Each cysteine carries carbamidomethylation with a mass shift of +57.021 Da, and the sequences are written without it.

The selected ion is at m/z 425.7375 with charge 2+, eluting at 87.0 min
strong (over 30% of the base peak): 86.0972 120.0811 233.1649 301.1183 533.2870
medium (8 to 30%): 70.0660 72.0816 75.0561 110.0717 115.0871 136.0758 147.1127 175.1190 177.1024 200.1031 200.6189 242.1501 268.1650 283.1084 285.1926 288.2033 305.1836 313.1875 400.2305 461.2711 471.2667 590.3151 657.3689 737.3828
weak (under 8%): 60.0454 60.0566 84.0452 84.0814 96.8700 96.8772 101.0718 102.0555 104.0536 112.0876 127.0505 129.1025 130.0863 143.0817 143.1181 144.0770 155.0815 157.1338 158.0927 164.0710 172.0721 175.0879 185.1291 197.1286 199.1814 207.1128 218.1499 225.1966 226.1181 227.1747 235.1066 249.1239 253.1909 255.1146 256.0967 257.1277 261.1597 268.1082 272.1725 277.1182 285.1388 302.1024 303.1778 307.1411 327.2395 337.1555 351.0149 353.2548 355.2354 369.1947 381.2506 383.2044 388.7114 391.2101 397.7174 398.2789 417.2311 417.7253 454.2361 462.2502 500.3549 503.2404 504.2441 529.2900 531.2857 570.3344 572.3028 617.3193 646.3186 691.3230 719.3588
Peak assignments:
- Imm-S, 60.0454
- Imm-V, 72.0816
- Imm-E-H2O, 84.0452
- Imm-K-NH3, 84.0814
- Imm-L/I, 86.0972
- Imm-E, 102.0555
- Imm-F, 120.0811
- y1-H2O, 129.1025
- y1-NH3, 130.0863
- y1, 147.1127
- y2, 218.1499
- a2, 233.1649
- b2, 261.1597
- y3, 305.1836
- y7++, 369.1947
- y5, 461.2711
- y6-H2O, 572.3028
- y6, 590.3151
- y7, 737.3828
Match: LFEGVSAK, probability 99%
PTMs: none; Molecular formula: C39H63N9O12; Error: +1.0 ppm; Share of listed intensity explained: 34%; Bonds covered: 6 of 7; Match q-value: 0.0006; Order taken from the database: G4-V5

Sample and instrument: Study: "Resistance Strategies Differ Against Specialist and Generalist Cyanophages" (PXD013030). Sample conditions: organism: Synechococcus; treatment: cyanophage infection. Digestion protease: trypsin. Acquired on Q Exactive with HCD.